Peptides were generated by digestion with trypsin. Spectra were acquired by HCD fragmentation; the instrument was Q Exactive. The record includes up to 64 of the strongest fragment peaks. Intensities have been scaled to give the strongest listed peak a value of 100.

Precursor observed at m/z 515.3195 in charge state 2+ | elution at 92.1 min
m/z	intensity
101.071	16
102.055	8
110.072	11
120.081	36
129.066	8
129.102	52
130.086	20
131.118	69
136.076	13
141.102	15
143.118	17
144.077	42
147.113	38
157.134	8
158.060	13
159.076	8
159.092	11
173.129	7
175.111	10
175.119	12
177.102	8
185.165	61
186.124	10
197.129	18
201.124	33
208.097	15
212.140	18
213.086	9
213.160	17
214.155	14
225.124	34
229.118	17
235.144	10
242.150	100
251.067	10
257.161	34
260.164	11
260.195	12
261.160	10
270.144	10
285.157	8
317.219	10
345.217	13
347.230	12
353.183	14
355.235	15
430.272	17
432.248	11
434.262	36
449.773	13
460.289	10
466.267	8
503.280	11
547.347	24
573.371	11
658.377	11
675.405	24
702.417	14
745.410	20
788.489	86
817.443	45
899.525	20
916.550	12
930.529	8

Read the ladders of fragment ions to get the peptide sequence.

At charge 2+, a precursor m/z of 515.3195 gives a neutral mass of 1028.624 Da.

The y-ion series, read from the C-terminus, with a start of 19.018 (water plus a proton):
y1 147.113: +128.095 = K
y2 260.195: +113.082 = L/I
y3 347.230: +87.035 = S
y4 434.262: +87.032 = S
y5 547.347: +113.085 = L/I
y6 675.405: +128.058 = Q
y7 788.489: +113.084 = L/I
y8 916.550: +128.061 = Q
The whole peptide (MH+) lies 113.08 above the last y ion, matching L/I

From the N-terminus, the b series, with one proton (1.007) as its origin:
b2 242.150: +241.143 = a gap consistent with L/I + Q
b3 355.235: +113.085 = L/I

The spectrum is assigned to IQLQISSIK, calculated mass 1028.623 Da. Note that the steps do not separate L from I.

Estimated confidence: 99%
Assigned peaks: {"101.071": "imm(Q)", "129.102": "y1-H2O", "130.086": "y1-NH3", "147.113": "y1", "214.155": "a2", "225.124": "b2-NH3", "242.150": "b2", "260.195": "y2", "347.230": "y3", "355.235": "b3", "434.262": "y4", "449.773": "y8-H2O^2+", "466.267": "b4-NH3", "547.347": "y5", "658.377": "y6-NH3", "675.405": "y6", "788.489": "y7", "899.525": "y8-NH3", "916.550": "y8"}